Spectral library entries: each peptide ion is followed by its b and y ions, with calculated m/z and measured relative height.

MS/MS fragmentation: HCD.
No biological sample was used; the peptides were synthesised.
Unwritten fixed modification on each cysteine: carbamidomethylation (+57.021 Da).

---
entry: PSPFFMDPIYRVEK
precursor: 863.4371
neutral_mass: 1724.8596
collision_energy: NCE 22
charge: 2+
m_z: [147.113,185.092,276.155,429.213,531.325,576.282,649.334,707.322,725.863,771.395,790.384,814.911,822.349,904.525,1019.552,1150.593,1297.661,1541.782]
height: [2,2,2,4,2,8,2,7,1,100,14,11,42,53,10,10,7,1]
ann: ["y(1)","b(2)","y(2)","b(4)","y(4)","b(5)","y(10)^2+","b(6)","b(12)^2+","y(12)^2+","b(13)^2+","y(13)^2+","b(7)","y(7)","y(8)","y(9)","y(10)","y(12)"]

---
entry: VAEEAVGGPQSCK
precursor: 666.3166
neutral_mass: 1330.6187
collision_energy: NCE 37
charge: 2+
m_z: [147.113,171.113,300.155,307.143,394.175,429.198,500.235,522.234,619.287,676.308,733.330,832.398,903.435,1032.478,1161.521,1232.558]
height: [6,50,23,20,34,9,9,3,31,28,100,38,26,11,7,4]
ann: ["y(1)","b(2)","b(3)","y(2)","y(3)","b(4)","b(5)","y(4)","y(5)","y(6)","y(7)","y(8)","y(9)","y(10)","y(11)","y(12)"]

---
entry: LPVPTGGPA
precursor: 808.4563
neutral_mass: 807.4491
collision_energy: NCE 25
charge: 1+
m_z: [187.108,211.144,301.151,310.213,407.265,499.251,508.313,565.334,598.320,622.356,695.372,719.409]
height: [1,2,1,2,2,100,4,6,8,14,7,2]
ann: ["y(2)","b(2)","y(4)","b(3)","b(4)","y(6)","b(5)","b(6)","y(7)","b(7)","y(8)","b(8)"]

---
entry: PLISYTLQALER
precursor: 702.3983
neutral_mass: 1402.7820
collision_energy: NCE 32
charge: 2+
m_z: [175.119,211.144,324.228,411.260,488.283,616.341,729.425,830.473,993.536,1080.568,1193.652,1306.737]
height: [19,90,17,9,9,14,17,33,32,100,80,16]
ann: ["y(1)","b(2)","b(3)","b(4)","y(4)","y(5)","y(6)","y(7)","y(8)","y(9)","y(10)","y(11)"]

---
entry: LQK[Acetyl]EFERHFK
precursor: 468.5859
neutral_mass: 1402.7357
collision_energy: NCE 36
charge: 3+
m_z: [147.113,242.150,294.181,431.240,496.751,555.788,581.804,587.341,716.384,863.452,992.495]
height: [100,28,83,14,10,14,63,33,26,83,92]
ann: ["y(1)","b(2)","y(2)","y(3)","y(7)^2+","b(8)^2+","y(8)^2+","y(4)","y(5)","y(6)","y(7)"]

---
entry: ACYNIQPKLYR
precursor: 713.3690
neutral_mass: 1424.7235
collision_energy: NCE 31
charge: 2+
m_z: [175.119,232.075,338.182,395.138,451.266,459.282,509.181,516.303,579.361,597.835,622.265,676.414,677.850,750.324,804.473,917.557,1031.600,1088.556,1194.663]
height: [11,54,11,10,9,2,19,8,4,20,14,100,14,2,62,30,40,2,40]
ann: ["y(1)","b(2)","y(2)","b(3)","y(3)","y(7)^2+","b(4)","y(8)^2+","y(4)","y(9)^2+","b(5)","y(5)","y(10)^2+","b(6)","y(6)","y(7)","y(8)","b(9)","y(9)"]

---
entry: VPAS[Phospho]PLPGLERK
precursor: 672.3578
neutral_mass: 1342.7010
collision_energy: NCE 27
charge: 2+
m_z: [147.113,197.128,268.166,303.214,435.164,538.779,599.305,622.824,645.301,699.415,909.552,1076.550,1147.587]
height: [11,12,7,4,15,10,6,100,23,62,54,7,10]
ann: ["y(1)","b(2)","b(3)","y(2)","b(4)","y(9)^2+","b(11)^2+","y(11)^2+","b(6)","y(6)","y(8)","y(9)","y(10)"]

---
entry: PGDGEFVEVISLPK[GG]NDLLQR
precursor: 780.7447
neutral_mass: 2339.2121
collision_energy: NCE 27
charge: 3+
m_z: [175.119,270.108,303.178,416.262,456.173,529.346,549.307,603.241,605.849,644.373,649.365,702.309,758.416,831.352,930.420,1000.553,1043.504,1097.606,1122.087,1130.536,1210.690,1243.620,1297.722]
height: [7,3,3,6,5,4,100,4,16,4,7,10,15,15,24,7,10,67,3,16,4,5,12]
ann: ["y(1)","b(3)","y(2)","y(3)","b(5)","y(4)","y(8)^2+","b(6)","y(9)^2+","y(5)","y(10)^2+","b(7)","y(6)","b(8)","b(9)","y(7)","b(10)","y(8)","y(19)^2+","b(11)","y(9)","b(12)","y(10)"]

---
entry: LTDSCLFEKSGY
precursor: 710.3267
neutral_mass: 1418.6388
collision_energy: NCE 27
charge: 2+
m_z: [182.081,215.139,239.103,326.135,330.166,417.198,454.230,502.231,545.747,547.763,577.229,583.272,591.279,603.261,619.790,653.785,690.313,730.341,837.381,843.425,966.424,1003.455,1090.487,1094.519,1181.551,1205.514,1238.572,1306.562]
height: [43,68,33,20,22,18,80,7,5,1,24,66,5,3,6,11,15,100,9,48,10,28,31,6,12,65,11,23]
ann: ["y(1)","b(2)","y(2)","y(3)","b(3)","b(4)","y(4)","y(8)^2+","y(9)^2+","b(9)^2+","b(5)","y(5)","b(10)^2+","y(10)^2+","b(11)^2+","y(11)^2+","b(6)","y(6)","b(7)","y(7)","b(8)","y(8)","y(9)","b(9)","b(10)","y(10)","b(11)","y(11)"]

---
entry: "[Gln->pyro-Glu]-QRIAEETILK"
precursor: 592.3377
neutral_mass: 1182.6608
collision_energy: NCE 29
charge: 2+
m_z: [147.113,260.197,268.140,373.281,381.224,406.201,458.771,474.329,581.304,603.371,710.347,732.414,803.451,811.394,916.535,924.479,1037.563]
height: [61,71,21,15,5,8,6,19,6,35,20,48,100,55,89,60,32]
ann: ["y(1)","y(2)","b(2)","y(3)","b(3)","b(7)^2+","y(8)^2+","y(4)","b(5)","y(5)","b(6)","y(6)","y(7)","b(7)","y(8)","b(8)","b(9)"]

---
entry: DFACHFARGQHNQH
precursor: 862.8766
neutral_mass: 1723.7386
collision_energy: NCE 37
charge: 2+
m_z: [156.077,263.103,334.140,398.178,535.237,631.229,664.291,721.313,778.298,876.418,947.455,1094.524,1190.516]
height: [100,31,9,12,11,19,13,21,11,9,9,17,17]
ann: ["y(1)","b(2)","b(3)","y(3)","y(4)","b(5)","b(11)^2+","b(12)^2+","b(6)","y(7)","y(8)","y(9)","b(10)"]

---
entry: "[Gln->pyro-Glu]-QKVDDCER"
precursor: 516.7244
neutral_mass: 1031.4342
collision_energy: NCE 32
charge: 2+
m_z: [175.119,240.134,304.162,339.203,397.161,454.230,461.208,464.192,569.257,579.219,694.246,793.315]
height: [12,73,7,37,1,15,4,35,8,43,100,69]
ann: ["y(1)","b(2)","y(2)","b(3)","y(6)^2+","b(4)","y(7)^2+","y(3)","b(5)","y(4)","y(5)","y(6)"]